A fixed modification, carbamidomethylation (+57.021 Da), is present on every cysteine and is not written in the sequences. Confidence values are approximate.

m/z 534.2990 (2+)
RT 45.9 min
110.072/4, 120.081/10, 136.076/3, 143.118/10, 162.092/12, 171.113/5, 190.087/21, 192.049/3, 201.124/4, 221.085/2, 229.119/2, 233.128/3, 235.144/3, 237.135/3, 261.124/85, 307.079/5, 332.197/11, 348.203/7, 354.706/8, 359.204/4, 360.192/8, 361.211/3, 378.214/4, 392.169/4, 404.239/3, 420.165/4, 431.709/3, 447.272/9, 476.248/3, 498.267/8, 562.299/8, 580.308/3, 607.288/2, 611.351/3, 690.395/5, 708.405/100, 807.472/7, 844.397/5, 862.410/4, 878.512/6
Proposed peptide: (+42.01)-FAVPLHVDK (confidence 99%)
Modifications: acetylation on the N-terminus; Theoretical neutral mass: 1066.5811 Da; Precursor error: +2.2 ppm; Share of listed intensity explained: 85%; Observed mass: 1066.583 Da; Order not shown by the fragments: V7-K9
Peak labels: 708.405 y6, 261.124 b2, 190.087 b1, 162.092 a1, 332.197 a3, 143.118 int AV-CO, 120.081 imm. F, 447.272 int VPLH, 562.299 int PLHVD, 354.706 y6 2+, 498.267 y4, 360.192 b3, 348.203 int PLH, 807.472 y7, 878.512 y8, 690.395 y6-H2O, 171.113 int AV, 110.072 imm. H, 611.351 y5, 361.211 y3, 233.128 a2, 237.135 int HV, 404.239 y7 2+

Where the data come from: The specimen is from Homo sapiens. The proteins had been digested by trypsin. Fragmentation technique: HCD.